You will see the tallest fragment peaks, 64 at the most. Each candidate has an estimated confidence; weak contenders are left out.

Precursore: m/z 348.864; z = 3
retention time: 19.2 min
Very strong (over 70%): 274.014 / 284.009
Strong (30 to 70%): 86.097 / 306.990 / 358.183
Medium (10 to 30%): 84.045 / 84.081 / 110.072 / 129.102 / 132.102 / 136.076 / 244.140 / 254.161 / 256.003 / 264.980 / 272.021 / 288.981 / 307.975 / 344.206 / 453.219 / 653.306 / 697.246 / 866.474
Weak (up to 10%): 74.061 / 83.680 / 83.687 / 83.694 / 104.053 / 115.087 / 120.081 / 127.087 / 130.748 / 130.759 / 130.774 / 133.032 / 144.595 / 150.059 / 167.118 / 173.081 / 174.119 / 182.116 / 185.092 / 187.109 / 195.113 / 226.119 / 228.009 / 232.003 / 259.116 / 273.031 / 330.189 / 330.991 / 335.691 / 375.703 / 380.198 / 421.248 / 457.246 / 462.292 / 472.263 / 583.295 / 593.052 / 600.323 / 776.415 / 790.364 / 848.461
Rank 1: SRNPQKTTL
Conf.: 0.95
Mods: none
Formula: C43H77N15O15
Monoisotopic mass: 1043.5724 Da
Intensity explained: 23%
Taxon: Homo sapiens
Measured neutral mass: 1043.570 Da
Residues whose order the peaks leave open: S1-R2, P4-Q5, K6-T8
Ions assigned:
m/z 74.061: T immonium
m/z 84.045: Q-NH3 immonium
m/z 84.081: K-NH3 immonium
m/z 86.097: L/I immonium
m/z 132.102: y1
m/z 244.140: b2
m/z 330.189: a3
m/z 335.691: y6-NH3++
m/z 344.206: y6++
m/z 358.183: b3
m/z 457.246: b8++
m/z 462.292: y4
m/z 583.295: b5

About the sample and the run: Sample organism: Homo sapiens. Sample details: material: ovarian tumor tissue; clinical group: high-grade serous ovarian carcinoma; extract: MHC class I immunoprecipitated peptides (W6/32). The peptides were measured without protease digestion. Mass spectrometer: Q Exactive HF.